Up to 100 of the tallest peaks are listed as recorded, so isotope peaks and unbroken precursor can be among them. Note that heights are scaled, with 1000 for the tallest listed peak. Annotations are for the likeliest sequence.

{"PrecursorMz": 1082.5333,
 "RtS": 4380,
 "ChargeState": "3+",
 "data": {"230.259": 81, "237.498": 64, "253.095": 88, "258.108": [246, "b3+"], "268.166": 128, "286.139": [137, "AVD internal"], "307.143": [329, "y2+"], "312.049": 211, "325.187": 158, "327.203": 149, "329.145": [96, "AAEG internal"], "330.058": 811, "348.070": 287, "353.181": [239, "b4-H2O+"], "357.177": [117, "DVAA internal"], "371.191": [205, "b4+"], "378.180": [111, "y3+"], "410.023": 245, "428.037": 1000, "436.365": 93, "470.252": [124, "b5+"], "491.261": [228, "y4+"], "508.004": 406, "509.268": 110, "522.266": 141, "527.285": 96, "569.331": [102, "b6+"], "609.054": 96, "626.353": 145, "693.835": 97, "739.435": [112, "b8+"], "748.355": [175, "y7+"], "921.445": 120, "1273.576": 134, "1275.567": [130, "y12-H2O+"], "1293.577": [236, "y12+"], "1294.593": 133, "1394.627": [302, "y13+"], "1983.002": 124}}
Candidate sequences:
1. EAGIVVVAVDVAAEGADATITSDNTQAGELAC[Carbamidomethyl]K - 0.90
Modifications: carbamidomethylation on C32 | Chemical formula: C135H225N37O53S | Calculated monoisotopic mass: 3244.5769 Da | Error: +0.4 ppm | Intensity explained: 37% | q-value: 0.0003 | Stretches of unproven order: E1-G3, V7-A8, V9-I20, S22-Q26, A27-E29, C32-K33

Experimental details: Proteolytic enzyme: trypsin.